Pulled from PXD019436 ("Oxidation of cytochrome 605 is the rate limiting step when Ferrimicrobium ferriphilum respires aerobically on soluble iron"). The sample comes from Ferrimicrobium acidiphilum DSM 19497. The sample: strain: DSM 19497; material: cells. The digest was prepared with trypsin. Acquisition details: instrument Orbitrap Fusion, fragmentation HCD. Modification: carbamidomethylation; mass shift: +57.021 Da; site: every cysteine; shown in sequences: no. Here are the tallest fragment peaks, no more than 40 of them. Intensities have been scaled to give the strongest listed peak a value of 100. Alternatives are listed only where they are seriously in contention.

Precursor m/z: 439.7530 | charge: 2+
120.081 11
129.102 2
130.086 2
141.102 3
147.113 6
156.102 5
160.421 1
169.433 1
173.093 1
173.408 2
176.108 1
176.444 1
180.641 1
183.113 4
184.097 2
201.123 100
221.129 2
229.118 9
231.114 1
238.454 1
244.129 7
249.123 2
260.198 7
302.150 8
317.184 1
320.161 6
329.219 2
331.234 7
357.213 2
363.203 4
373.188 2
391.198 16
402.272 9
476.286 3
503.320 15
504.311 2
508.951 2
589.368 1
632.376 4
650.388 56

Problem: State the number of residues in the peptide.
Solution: Peptide length = 8 residues.

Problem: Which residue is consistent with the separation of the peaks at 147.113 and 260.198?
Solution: For a gap of 113.085, the match is leucine or isoleucine (L/I), with residue mass 113.084.

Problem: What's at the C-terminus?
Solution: K (lysine).

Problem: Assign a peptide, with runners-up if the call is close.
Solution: DIFTAAIK (0.99)

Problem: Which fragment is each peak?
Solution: a2 = 201.12, y6 = 650.39, int(FTAA) = 391.20, y5 = 503.32, immonium F = 120.08, y4 = 402.27, b2 = 229.12, int(FTA-18) = 302.15, y2 = 260.20, y3 = 331.23, int(TAA) = 244.13, y1 = 147.11, int(FTA) = 320.16, y6-18 = 632.38, int(TAAI) = 357.21, int(FT) = 249.12, int(FT-28) = 221.13, y1-17 = 130.09, y1-18 = 129.10, y6-17(2+) = 317.18, int(FT-18) = 231.11, int(TA) = 173.09

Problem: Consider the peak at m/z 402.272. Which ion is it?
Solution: m/z 402.272: y4, the last 4 residues (AAIK), charge 1+.

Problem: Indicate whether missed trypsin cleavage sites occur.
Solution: None.

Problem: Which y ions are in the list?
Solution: y1, y2, y3, y4, y5 and y6.

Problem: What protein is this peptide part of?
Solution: Potassium-transporting ATPase ATP-binding subunit (kdpB2, A0A0D8FT20), residues 20 to 27.